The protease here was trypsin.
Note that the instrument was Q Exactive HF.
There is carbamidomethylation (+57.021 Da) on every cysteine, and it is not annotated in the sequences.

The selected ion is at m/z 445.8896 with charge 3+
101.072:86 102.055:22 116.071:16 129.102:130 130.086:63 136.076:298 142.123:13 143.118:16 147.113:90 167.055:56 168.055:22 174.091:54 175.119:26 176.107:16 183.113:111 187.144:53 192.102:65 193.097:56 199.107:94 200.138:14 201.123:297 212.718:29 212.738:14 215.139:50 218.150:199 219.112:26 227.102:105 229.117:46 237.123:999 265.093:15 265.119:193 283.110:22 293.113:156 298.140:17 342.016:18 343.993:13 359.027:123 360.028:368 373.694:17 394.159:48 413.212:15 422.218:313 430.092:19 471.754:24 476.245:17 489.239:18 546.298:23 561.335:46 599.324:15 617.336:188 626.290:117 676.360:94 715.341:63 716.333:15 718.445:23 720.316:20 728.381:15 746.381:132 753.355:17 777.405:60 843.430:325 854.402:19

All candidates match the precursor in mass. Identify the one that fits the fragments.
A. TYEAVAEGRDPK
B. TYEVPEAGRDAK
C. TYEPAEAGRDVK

TYEVPEAGRDAK, candidate B.

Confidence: 99%
Fragment annotation: 102.055 [imm. E], 129.102 [y1-H2O], 130.086 [y1-NH3], 136.076 [imm. Y], 147.113 [y1], 199.107 [int. PE-CO], 200.138 [y2-H2O], 201.123 [y2-NH3], 218.150 [y2], 227.102 [int. PE], 229.117 [int. EV], 237.123 [a2], 265.119 [b2], 293.113 [int. YE], 298.140 [int. PEA], 373.694 [y7++], 394.159 [b3], 413.212 [y8-H2O++], 422.218 [y8++], 471.754 [y9++], 546.298 [y5], 599.324 [y6-H2O], 617.336 [y6], 626.290 [int. PEAGRD], 746.381 [y7], 843.430 [y8]